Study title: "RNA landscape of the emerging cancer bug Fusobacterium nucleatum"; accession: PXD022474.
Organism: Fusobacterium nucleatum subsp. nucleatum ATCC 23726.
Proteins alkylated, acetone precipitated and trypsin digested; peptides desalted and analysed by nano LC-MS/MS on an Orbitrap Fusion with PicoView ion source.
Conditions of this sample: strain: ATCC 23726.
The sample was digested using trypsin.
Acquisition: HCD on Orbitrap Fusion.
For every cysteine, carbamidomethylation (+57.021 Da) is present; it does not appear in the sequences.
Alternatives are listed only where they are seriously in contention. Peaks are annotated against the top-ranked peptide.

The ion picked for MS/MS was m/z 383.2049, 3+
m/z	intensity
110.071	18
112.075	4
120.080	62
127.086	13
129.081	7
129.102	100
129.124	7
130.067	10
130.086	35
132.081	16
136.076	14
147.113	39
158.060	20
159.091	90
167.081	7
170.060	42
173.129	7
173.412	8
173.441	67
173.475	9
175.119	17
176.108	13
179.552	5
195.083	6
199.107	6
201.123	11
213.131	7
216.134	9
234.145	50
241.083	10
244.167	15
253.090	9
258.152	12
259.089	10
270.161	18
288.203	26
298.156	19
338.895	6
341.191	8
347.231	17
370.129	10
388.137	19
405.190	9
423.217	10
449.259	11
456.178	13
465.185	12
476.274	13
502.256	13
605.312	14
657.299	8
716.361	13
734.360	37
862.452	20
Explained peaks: {"y1-H2O": 129.102, "y1-NH3": 130.086, "y1": 147.113, "imm. W": 159.091, "y2-H2O": 216.134, "y2": 234.145, "y3": 347.231, "int(EEE)": 388.137, "y7-NH3 2+": 423.217, "y4": 476.274, "y5": 605.312, "y6": 734.360, "y7": 862.452}
Top hit: VWKEEELSK (confident)
Mods: none
Elemental formula: C52H82N12O17
Theoretical neutral mass: 1146.5921 Da
Precursor mass error: +0.7 ppm
Cleavages seen: 7 of 8
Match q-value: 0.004
Protein's organism: Fusobacterium nucleatum
Order not fixed by the main ion series: V1-W2